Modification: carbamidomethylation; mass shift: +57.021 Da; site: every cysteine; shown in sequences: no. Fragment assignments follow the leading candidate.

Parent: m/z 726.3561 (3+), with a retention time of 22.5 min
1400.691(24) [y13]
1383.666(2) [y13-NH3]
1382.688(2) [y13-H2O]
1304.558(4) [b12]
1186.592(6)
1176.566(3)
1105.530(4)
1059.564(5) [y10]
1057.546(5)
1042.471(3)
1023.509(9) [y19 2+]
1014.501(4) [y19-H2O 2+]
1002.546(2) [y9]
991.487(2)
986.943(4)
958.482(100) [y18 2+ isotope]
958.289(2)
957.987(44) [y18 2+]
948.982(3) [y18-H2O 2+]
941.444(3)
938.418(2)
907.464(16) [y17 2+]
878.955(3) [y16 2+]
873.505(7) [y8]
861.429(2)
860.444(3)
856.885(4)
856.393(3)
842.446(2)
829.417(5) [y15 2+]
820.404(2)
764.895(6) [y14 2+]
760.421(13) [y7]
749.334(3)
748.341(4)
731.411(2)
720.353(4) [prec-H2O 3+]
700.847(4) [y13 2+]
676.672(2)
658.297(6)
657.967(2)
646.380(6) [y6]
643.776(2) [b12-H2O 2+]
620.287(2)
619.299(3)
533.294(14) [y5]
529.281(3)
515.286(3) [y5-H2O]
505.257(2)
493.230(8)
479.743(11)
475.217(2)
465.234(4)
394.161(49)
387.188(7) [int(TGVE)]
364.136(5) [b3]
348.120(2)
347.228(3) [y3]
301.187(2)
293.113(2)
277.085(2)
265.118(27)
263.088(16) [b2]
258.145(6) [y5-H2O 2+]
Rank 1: MMTGVEKPDEGELNIGETVK
Confidence: 0.99
Close rivals: none
Modifications: none | Molecular formula: C91H153N23O34S2 | Bonds covered: 14 of 19 | Protein match: Energy-dependent translational throttle protein EttA (mac1, Q1DEU5) | Species: Myxococcus xanthus | Precursor neutral mass: 2176.046 Da | Residues whose order the peaks leave open: P8-E10, G16-E17, T18-K20

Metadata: Sample source (organism): Myxococcus xanthus DK 1622. Experimental condition: strain: DK1622 background; material: cells. Cleavage enzyme: trypsin. Instrument: Orbitrap Exploris 480 (fragmentation by HCD).